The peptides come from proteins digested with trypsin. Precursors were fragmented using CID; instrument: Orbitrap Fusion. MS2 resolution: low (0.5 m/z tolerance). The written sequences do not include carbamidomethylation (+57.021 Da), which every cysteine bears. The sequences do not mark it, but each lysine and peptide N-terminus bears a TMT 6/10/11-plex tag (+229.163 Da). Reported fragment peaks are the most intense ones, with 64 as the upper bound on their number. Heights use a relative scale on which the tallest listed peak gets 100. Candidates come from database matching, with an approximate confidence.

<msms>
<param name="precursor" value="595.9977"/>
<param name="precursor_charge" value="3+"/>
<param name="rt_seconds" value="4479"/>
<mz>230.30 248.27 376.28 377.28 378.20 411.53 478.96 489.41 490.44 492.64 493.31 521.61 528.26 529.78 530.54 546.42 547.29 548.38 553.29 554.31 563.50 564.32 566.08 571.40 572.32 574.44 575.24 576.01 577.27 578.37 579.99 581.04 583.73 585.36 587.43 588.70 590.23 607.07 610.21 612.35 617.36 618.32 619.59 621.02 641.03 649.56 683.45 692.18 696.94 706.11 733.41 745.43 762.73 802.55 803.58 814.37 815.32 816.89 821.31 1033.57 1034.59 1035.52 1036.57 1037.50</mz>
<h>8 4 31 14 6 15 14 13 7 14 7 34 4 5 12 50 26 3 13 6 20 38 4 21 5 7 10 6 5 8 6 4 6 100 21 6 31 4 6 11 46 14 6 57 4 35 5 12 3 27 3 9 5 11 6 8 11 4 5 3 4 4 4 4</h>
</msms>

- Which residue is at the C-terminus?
  Lysine, written K.

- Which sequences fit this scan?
  1) WHGPNYGQAGLK, probability 99%

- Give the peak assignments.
  376.28 y1 +K, 489.41 y2 +L, 546.42 y3 +G, 745.43 y5 +QA, 802.55 y6 +G, 553.29 b2 +WH, 610.21 b3 +G, 821.31 b5 +PN, 411.53 b5²⁺, 492.64 b6²⁺ +Y, 521.61 b7²⁺ +G, 585.36 b8²⁺ +Q, 621.02 b9²⁺ +A, 649.56 b10²⁺ +G, 706.11 b11²⁺ +L, 617.36 y4 or y10²⁺, 590.23 prec-H2O³⁺, 554.31 b2+i, 803.58 y6+i

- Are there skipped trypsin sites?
  There are none.

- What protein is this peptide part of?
  AMP deaminase (PAPYR_3742, A0ABQ8UNI2), residues 644 to 655.